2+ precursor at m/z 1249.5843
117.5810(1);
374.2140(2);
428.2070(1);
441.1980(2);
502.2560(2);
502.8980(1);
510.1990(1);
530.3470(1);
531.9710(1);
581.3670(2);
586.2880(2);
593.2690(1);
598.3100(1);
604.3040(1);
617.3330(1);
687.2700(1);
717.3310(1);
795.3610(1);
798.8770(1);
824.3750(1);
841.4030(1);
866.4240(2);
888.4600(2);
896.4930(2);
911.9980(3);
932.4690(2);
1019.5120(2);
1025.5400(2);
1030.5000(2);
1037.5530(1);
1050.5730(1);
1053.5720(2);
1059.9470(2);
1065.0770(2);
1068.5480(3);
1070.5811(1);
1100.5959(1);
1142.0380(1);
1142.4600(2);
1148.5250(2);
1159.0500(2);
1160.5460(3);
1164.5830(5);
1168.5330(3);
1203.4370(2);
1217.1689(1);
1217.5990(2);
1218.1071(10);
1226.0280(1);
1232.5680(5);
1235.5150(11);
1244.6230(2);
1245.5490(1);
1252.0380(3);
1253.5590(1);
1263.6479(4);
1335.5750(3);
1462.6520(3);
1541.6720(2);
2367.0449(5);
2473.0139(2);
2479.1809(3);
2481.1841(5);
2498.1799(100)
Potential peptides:
- LSLGTGSSYGLQVPWM[+15.9949]DSTPEEK, 0.60
- other, 0.40
Precursor neutral mass: 2497.154 Da
Peak annotations:
502.2560 → y4
1235.5150 → y10
1462.6520 → y12
866.4240 → b9
1164.5830 → b12
1263.6479 → b13
2367.0449 → y22-H2O
598.3100 → b7-H2O
2498.1799 → precursor

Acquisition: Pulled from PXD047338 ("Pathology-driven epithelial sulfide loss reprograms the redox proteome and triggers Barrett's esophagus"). Species: Homo sapiens. Sample conditions: material: esophageal biopsy. Protein digestion was performed with trypsin. The mass spectrometer was timsTOF Pro 2.